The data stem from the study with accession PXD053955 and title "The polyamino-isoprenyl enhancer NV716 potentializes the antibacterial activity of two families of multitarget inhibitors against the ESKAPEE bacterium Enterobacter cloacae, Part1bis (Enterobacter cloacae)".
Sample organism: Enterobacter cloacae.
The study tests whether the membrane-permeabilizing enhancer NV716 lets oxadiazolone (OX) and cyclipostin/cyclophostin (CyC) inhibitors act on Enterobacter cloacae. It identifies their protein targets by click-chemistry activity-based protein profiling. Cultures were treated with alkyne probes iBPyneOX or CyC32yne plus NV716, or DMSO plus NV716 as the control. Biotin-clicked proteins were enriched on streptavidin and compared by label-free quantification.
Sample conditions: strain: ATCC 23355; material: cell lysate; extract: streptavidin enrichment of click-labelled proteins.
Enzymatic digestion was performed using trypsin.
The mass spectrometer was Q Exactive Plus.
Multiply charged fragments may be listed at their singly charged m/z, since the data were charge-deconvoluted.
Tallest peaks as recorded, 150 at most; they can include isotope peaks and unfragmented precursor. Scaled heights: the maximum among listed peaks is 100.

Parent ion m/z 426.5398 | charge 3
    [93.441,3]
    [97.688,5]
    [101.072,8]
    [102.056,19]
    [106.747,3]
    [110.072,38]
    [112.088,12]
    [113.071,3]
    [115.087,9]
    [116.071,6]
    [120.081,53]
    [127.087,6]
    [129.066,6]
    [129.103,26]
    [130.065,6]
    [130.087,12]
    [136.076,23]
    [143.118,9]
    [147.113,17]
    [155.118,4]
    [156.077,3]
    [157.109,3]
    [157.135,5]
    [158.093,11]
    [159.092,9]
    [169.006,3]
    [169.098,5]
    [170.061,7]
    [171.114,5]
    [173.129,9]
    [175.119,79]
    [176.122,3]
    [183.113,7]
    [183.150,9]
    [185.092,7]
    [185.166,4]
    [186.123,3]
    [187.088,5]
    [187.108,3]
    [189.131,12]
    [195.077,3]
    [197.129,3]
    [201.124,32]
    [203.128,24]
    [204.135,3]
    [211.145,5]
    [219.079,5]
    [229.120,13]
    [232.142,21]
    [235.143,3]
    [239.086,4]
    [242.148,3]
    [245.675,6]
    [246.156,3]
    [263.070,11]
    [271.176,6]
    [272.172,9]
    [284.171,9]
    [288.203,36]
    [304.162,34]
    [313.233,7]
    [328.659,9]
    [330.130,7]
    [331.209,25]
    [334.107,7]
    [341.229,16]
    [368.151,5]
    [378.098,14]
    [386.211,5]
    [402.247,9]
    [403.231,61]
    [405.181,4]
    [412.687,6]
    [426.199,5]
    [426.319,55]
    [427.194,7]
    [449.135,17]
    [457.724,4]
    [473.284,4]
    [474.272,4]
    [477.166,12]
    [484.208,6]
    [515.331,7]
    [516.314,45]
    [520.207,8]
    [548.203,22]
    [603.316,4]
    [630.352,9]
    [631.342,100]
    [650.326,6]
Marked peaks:
102.056	immonium E
112.088	immonium R-NH3
157.109	y1-H2O
158.093	y1-NH3
175.119	y1
176.122	y1 isotope
187.108	a2
304.162	y2
330.130	b3
334.107	int(DM(+15.99)A)
378.098	int(DDM(+15.99))
403.231	y3
449.135	int(DDM(+15.99)A)
477.166	b4
484.208	b5-CH4SO
516.314	y4
520.207	a5
548.203	b5
631.342	y5
Leading candidate: VDDM(+15.99)AVDLVER
Estimated confidence: 0.99
Alternatives: none in contention
PTMs: oxidation on M4
Molecular formula: C52H88N14O21S
Theoretical neutral mass: 1276.5969 Da
Cleavages seen: 8 of 10